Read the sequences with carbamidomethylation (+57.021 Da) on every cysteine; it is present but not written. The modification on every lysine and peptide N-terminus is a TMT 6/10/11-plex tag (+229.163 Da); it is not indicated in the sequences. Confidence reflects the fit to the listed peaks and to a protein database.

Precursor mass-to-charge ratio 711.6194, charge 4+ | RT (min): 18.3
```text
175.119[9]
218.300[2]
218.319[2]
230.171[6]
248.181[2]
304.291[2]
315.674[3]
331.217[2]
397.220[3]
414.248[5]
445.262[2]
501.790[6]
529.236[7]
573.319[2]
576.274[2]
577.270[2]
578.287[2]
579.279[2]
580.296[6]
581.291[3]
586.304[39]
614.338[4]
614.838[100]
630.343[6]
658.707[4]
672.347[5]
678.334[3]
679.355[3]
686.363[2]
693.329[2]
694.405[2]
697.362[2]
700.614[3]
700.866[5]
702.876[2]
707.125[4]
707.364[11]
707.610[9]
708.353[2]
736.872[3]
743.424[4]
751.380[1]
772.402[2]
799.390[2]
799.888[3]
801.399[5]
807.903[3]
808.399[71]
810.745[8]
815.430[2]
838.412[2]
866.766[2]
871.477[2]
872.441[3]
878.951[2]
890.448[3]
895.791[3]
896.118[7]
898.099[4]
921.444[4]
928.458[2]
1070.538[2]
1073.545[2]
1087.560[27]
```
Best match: TNQGLQTDQREDPECAKPAAR
Estimated confidence: 99%
Also possible: -
PTMs: only the fixed ones
Molecular formula: C111[13C]8H197N35[15N]2O41S
Monoisotopic mass: 2842.4397 Da
Precursor mass error: +3.1 ppm
Bonds covered: 14 of 20
Protein match: Complement C3 (C3, P01026)
Taxon: Rattus norvegicus
Peaks accounted for:
mz,ion
614.838,y9(2+)
808.399,b12(2+)
586.304,y13(3+)
1087.560,b8
707.364,prec-NH3(4+)
707.610,prec-NH3(4+) isotope
175.119,y1
810.745,b17(3+)
529.236,int DQRE
501.790,y7(2+)
230.171,whole tag
630.343,b4
672.347,y10(2+)
414.248,y4
921.444,b14(2+)
743.424,b5
890.448,b20(3+)
736.872,y11(2+)
799.888,b12-NH3(2+)
397.220,y4-NH3
871.477,b6
838.412,y20(3+)
331.217,b1
866.766,b19(3+)
573.319,b3
799.390,b12-H2O(2+)
686.363,b10(2+)
445.262,b2
878.951,y13(2+)
1070.538,b8-NH3
815.430,int PECAK

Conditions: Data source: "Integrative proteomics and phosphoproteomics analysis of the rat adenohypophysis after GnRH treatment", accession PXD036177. Derived from Rattus norvegicus. Sample details: material: adenohypophysis; multiplexed conditions: negative control and GnRH (gonadorelin) treated. The protein sample was treated with trypsin for digestion. MS/MS on Q Exactive HF, fragmentation by HCD.